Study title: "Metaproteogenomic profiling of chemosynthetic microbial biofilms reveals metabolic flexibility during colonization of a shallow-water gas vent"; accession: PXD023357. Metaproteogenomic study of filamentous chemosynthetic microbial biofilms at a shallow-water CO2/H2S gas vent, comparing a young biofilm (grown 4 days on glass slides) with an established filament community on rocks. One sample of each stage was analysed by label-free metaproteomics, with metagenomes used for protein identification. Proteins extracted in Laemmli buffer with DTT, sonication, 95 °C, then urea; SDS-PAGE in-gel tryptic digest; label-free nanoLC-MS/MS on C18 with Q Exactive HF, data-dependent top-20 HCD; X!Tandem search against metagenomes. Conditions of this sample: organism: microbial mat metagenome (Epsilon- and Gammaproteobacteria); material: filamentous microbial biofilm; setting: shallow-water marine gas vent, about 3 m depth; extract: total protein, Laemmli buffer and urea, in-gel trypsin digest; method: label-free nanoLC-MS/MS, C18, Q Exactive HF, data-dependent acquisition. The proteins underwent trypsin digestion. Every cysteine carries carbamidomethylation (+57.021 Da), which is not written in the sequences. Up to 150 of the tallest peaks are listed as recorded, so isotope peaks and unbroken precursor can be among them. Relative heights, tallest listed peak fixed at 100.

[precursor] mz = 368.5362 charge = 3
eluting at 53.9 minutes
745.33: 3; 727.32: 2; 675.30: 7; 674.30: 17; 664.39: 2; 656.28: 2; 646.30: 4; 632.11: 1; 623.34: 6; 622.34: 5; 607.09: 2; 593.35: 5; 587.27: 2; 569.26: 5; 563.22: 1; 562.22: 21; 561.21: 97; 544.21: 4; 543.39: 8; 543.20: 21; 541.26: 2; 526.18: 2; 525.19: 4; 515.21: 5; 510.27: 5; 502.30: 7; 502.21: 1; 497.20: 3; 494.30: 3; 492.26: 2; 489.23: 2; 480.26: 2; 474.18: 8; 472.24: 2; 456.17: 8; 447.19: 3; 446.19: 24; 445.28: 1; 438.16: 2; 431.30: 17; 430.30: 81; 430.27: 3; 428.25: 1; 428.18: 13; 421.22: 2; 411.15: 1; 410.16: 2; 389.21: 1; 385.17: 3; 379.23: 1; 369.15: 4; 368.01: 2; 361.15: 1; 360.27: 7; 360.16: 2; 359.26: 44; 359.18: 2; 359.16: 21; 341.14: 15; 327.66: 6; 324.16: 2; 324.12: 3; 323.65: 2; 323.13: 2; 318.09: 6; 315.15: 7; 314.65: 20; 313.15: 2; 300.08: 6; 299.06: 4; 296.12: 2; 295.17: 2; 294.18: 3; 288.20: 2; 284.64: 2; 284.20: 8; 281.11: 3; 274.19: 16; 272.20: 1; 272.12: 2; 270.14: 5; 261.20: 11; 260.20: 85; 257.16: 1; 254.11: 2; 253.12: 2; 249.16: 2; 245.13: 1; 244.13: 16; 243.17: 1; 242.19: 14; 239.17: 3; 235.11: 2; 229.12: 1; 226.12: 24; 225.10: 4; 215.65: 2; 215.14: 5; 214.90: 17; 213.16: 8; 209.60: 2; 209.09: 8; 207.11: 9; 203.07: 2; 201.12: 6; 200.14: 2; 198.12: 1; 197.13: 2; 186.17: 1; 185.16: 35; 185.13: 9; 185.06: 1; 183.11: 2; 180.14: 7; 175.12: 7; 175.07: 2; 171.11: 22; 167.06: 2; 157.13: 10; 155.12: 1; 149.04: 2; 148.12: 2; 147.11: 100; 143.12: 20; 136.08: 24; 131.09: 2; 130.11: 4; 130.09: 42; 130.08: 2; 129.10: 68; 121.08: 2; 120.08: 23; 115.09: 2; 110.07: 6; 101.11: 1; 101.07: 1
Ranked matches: {"DKDSDLAVIK": "99%"}
PTMs: none
Formula: C47H82N12O18
Calculated monoisotopic mass: 1102.5870 Da
Precursor error: -0.2 ppm
Backbone bonds with an ion: 8 of 9
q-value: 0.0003
Precursor neutral mass: 1102.587 Da
Residues the ladder does not order: D1-K2
Identified fragments: {"147.11": "y(1)", "561.21": "b(5)", "260.20": "y(2)", "430.30": "y(4)", "129.10": "y(1)-H2O", "359.26": "y(3)", "130.09": "y(1)-NH3", "185.16": "int. VI-CO", "226.12": "b(2)-H2O", "446.19": "b(4)", "171.11": "int. AV", "562.22": "b(5) iso1", "359.16": "b(3)", "543.20": "b(5)-H2O", "143.12": "int. AV-CO", "431.30": "y(4) iso1", "674.30": "b(6)", "244.13": "b(2)", "341.14": "b(3)-H2O", "242.19": "y(2)-H2O", "428.18": "b(4)-H2O", "261.20": "y(2) iso1", "157.13": "int. LA-CO", "185.13": "int. LA", "543.39": "y(5)", "213.16": "int. VI", "284.20": "int. LAV", "360.27": "y(3) iso1", "675.30": "b(6) iso1", "180.14": "y(3)^2", "318.09": "int. DSD", "300.08": "int. DSD-H2O", "201.12": "int. DL-CO", "646.30": "a(6)", "544.21": "b(5)-H2O iso1", "130.11": "y(1)-H2O iso1", "447.19": "b(4) iso1", "281.11": "b(5)^2", "745.33": "b(7)", "656.28": "b(6)-H2O", "148.12": "y(1) iso1", "203.07": "int. DS", "215.65": "y(4)^2", "131.09": "y(1)-NH3 iso1", "175.07": "int. DS-CO", "360.16": "b(3) iso1", "727.32": "b(7)-H2O", "245.13": "b(2) iso1", "101.11": "imm K", "243.17": "y(2)-NH3", "272.20": "y(5)^2", "186.17": "int. VI-CO iso1", "185.06": "int. DS-H2O", "229.12": "int. DL", "563.22": "b(5) iso2"}